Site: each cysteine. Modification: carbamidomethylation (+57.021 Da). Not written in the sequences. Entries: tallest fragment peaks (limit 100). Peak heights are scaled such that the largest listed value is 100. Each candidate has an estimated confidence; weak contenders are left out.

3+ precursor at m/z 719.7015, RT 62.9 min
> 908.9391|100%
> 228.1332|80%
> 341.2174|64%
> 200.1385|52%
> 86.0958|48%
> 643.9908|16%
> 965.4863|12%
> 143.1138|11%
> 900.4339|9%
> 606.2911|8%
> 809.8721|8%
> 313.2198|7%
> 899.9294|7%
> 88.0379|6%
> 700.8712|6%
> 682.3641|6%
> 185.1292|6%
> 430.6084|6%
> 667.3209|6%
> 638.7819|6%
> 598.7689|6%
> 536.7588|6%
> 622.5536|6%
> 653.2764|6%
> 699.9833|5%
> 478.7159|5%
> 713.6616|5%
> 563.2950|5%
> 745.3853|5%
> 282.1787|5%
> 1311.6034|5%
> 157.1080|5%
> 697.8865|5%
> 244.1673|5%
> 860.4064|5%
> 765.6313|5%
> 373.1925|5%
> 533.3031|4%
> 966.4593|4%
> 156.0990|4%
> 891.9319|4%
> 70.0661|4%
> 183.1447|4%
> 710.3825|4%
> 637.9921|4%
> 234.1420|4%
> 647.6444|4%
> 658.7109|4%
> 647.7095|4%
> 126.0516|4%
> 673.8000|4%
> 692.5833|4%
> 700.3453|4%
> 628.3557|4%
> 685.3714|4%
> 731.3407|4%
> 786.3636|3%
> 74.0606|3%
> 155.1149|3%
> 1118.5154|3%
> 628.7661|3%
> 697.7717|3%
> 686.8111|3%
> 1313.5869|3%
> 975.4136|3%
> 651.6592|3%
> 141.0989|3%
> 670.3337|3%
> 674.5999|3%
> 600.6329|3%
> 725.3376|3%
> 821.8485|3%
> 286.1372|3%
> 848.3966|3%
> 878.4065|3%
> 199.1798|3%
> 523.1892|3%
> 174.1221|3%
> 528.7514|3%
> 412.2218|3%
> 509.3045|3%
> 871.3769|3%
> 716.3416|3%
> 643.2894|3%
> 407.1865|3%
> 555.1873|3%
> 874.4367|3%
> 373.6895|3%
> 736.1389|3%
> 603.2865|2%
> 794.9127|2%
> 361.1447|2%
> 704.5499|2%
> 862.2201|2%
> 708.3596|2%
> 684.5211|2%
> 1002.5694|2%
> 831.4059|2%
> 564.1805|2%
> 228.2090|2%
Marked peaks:
mz,ion
533.3031,y5
745.3853,y7 +PD
373.1925,y7^2
874.4367,y8 +E
1311.6034,y12
860.4064,y16^2
908.9391,y17^2 +P
606.2911,y17^3
965.4863,y18^2 +I
643.9908,y18^3
228.1332,b2 +NL
341.2174,b3 +I
891.9319,b17^2
157.1080,y1-H2O
899.9294,y17-H2O^2
900.4339,y17-NH3^2
200.1385,a2
313.2198,a3
563.2950,int(PTGLHG)
70.0661,P immonium
74.0606,T immonium
86.0958,L/I immonium
88.0379,D immonium
Top candidate: NLIPTGLHGHGWEPDASVTR [high]
Modifications: none; Precursor error: +3.0 ppm; Share of listed intensity explained: 61%; Cleavages seen: 8 of 19; Species: Haloferax mediterranei; Precursor neutral mass: 2156.083 Da

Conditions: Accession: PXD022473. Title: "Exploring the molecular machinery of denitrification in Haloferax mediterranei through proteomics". Sampled organism(s): Haloferax mediterranei ATCC 33500. Recorded for this sample: strain: R-4 (ATCC 33500); material: membrane fraction (detergent micelles); genotype: wild type; treatment: anaerobic with 50 mM nitrate (denitrifying); time: 6 days anaerobic incubation; medium: 20% salt water with 0.5% yeast extract; extract: Triton X-100 solubilised membrane proteins; method: reversed-phase peptide LC, positive ESI QTOF, Auto MS/MS. Protein digestion was performed with trypsin. The fragmentation method was CID.